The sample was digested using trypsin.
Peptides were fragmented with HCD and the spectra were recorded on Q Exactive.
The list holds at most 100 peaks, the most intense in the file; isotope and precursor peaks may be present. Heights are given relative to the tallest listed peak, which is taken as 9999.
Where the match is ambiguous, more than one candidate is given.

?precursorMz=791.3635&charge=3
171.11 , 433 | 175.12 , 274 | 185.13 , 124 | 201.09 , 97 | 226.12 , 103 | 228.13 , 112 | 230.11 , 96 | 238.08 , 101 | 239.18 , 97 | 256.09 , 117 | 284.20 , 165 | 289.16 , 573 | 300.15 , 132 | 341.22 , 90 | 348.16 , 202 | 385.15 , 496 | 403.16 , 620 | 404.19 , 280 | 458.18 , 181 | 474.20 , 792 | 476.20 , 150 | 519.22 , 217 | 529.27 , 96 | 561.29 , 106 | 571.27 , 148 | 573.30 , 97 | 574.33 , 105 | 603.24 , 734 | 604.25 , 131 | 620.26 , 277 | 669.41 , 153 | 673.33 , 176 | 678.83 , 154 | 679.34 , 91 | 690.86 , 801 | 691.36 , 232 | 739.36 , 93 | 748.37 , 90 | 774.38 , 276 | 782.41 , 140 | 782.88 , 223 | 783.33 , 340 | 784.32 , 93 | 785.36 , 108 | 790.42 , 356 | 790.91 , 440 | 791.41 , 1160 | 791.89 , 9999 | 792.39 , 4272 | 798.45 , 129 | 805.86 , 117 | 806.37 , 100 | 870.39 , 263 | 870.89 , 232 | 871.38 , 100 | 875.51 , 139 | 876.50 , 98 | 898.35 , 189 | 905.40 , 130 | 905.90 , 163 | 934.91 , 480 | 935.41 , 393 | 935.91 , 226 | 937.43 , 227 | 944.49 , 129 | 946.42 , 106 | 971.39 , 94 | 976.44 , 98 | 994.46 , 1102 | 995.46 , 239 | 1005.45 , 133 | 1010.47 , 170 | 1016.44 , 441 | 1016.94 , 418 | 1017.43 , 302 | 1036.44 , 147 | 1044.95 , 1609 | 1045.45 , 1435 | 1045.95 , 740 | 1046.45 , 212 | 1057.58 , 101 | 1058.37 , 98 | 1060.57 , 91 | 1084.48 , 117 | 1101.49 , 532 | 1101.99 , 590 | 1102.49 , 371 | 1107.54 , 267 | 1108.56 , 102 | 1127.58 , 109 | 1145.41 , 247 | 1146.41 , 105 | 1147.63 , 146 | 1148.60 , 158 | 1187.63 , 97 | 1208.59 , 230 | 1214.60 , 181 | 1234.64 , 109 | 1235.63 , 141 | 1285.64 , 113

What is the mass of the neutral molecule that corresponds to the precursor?
The expression (m/z − 1.00728) × 3 evaluates to 2371.069 Da.

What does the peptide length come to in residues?
Its length is 20 residues.

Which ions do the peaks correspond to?
175.12 [y1], 289.16 [y2], 404.19 [y3], 519.22 [y4], 620.26 [y5], 783.33 [y6], 898.35 [y7], 1145.41 [y9], 805.86 [y13²⁺], 870.39 [y14²⁺], 934.91 [y15²⁺], 1016.44 [y16²⁺], 1044.95 [y17²⁺], 1101.49 [y18²⁺], 171.11 [b2], 284.20 [b3], 341.22 [b4], 603.24 [y5-NH3], 1036.44 [y17-NH3²⁺], 976.44 [b17-NH3²⁺], 785.36 [prec-H2O³⁺], 604.25 [y5-NH3 isotope], 806.37 [y13²⁺ isotope], 870.89 [y14²⁺ isotope], 935.41 [y15²⁺ isotope], 935.91 [y15²⁺ 2nd isotope], 1016.94 [y16²⁺ isotope], 1017.43 [y16²⁺ 2nd isotope], 1045.45 [y17²⁺ isotope], 1045.95 [y17²⁺ 2nd isotope], 1046.45 [y17²⁺ 3rd isotope], 1101.99 [y18²⁺ isotope], 1102.49 [y18²⁺ 2nd isotope], 1146.41 [y9 isotope]

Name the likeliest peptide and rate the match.
1) GILGYEERPLVSC(cam)DYTN(deam)DNR 0.99

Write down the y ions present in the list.
y1, y2, y3, y4, y5, y6, y7, y9, y13, y14, y15, y16, y17 and y18.

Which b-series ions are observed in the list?
b2, b3 and b4.

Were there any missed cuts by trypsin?
No missed cleavages.